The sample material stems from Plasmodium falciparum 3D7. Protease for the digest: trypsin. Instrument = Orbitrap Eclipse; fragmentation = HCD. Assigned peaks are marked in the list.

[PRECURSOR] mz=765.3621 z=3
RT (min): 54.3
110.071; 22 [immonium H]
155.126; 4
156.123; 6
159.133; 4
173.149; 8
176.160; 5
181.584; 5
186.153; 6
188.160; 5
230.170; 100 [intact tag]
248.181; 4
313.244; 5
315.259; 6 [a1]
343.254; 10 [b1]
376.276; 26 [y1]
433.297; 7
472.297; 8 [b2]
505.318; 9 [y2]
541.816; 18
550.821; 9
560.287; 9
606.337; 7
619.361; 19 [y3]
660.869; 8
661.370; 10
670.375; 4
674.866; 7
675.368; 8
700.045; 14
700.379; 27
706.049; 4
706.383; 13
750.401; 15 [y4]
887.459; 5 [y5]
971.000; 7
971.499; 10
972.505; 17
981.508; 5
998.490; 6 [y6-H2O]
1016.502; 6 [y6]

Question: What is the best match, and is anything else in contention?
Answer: (tmt)-LEK(tmt)S(ph)S(ph)DEHMNEK(tmt) (confidence 99%)

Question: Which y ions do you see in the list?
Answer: y1, y2, y3, y4, y5 and y6.